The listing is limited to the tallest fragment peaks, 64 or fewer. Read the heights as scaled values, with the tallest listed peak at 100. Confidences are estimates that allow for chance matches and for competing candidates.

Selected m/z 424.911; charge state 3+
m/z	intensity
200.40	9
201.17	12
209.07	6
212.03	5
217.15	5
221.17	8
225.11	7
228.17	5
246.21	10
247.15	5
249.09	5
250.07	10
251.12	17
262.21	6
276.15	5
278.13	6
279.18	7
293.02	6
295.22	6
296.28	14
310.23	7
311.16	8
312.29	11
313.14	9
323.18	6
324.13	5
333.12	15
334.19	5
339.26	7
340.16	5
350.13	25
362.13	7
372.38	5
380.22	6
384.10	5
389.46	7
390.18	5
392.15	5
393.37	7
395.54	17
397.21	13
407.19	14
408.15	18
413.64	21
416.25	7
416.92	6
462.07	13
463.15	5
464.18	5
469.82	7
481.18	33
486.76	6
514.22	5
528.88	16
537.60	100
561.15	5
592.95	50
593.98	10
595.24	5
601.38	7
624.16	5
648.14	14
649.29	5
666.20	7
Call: AQLNK[Butyryl]SVESVK
Chance of being right: 75%
Measured neutral mass: 1271.711 Da
Peaks accounted for: 246.21: y2 +VK, 333.12: y3 +S, 462.07: y4 +E, 648.14: y6 +SV, 481.18: y8²⁺ +NK[Butyryl], 537.60: y9²⁺ +L, 397.21: b7-H2O²⁺, 463.15: y4 isotope, 649.29: y6 isotope

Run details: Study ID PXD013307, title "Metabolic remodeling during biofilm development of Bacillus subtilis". This sample is of Bacillus subtilis subsp. subtilis NCIB 3610 = ATCC 6051 = DSM 10 origin. Sample details: strain: NCIB 3610; material: pellicle biofilm cells; time: 28 h. Protease for the digest: trypsin. Fragmentation was done with HCD. Fragment tolerance: 0.5 m/z.